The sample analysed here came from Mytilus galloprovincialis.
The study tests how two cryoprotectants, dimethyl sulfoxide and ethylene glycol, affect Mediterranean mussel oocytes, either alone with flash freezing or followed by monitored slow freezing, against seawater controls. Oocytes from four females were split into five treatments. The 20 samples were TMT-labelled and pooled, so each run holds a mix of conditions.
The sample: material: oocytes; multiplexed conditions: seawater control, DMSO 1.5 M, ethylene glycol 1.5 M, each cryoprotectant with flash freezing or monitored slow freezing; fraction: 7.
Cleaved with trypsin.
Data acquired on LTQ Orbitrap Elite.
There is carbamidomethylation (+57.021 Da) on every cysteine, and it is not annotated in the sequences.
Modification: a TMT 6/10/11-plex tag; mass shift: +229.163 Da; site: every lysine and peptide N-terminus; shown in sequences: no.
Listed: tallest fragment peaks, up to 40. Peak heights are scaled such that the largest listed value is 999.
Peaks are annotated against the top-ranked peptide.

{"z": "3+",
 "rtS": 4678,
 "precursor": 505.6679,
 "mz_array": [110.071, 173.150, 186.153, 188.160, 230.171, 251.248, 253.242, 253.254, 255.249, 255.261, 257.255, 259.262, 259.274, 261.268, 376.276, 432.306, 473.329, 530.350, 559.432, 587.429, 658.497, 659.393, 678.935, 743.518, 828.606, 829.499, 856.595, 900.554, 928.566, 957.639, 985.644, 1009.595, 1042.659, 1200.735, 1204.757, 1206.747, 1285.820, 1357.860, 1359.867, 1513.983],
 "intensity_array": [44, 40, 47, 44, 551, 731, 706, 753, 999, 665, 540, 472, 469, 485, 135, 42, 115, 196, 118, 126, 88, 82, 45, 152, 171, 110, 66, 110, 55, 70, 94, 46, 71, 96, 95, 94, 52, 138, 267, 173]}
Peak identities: {"y1+": 376.276, "y2+": 473.329, "y3+": 530.350, "y4+": 659.393, "y6+": 829.499, "y7+": 928.566, "b1+": 587.429, "b3+": 743.518, "b4+": 856.595, "b5+": 985.644, "b6+": 1042.659, "a1+": 559.432, "a2+": 658.497, "a4+": 828.606, "intact tag": 230.171}
Best candidate: KVGLEGPK
Certainty: 0.99
Formula: C61[13C]12H126N13[15N]3O17 | Calculated mass: 1513.9800 Da | Mass error: +1.2 ppm | Bonds covered: 7 of 7 | Observed mass: 1513.982 Da | Residues the ladder does not order: none